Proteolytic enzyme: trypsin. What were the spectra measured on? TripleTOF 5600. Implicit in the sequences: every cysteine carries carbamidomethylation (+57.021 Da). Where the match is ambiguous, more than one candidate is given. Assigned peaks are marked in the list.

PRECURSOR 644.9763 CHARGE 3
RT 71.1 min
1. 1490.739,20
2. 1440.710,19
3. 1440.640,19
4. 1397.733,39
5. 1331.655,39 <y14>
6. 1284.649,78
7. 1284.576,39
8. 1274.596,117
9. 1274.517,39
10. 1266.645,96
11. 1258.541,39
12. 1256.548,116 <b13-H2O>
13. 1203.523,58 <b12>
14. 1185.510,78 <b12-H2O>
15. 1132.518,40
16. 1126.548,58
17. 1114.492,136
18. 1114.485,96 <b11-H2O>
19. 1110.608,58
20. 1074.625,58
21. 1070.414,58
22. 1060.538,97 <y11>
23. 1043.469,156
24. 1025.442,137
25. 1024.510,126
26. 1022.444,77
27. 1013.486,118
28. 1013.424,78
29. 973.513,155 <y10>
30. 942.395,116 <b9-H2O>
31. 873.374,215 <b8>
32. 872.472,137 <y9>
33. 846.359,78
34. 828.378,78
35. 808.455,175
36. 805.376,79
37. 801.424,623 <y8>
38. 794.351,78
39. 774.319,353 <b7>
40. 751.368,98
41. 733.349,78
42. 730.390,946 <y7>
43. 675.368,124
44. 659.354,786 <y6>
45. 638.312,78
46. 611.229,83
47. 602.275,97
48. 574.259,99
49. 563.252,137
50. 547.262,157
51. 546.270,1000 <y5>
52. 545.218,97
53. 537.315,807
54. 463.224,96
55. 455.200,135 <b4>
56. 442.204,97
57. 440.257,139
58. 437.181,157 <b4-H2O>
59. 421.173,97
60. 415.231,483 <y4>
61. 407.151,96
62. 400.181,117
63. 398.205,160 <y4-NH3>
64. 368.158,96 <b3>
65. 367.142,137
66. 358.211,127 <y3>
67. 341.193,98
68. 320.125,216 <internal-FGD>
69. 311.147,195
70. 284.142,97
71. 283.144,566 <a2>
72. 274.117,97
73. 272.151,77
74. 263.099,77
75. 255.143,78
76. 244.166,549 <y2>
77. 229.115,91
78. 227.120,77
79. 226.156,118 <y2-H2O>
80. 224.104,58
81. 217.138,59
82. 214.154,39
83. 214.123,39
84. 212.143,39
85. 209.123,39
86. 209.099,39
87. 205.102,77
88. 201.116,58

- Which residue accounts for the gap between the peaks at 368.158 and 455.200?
  Difference 87.042, in line with serine (S) (residue mass 87.032).

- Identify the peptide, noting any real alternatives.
  YFGSFGDVSTAAAIMGNPK, probability 99%

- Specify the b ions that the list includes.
  b3, b4, b7, b8 and b12.

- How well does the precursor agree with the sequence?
  Calculated m/z: 644.9769; error: -0.9 ppm.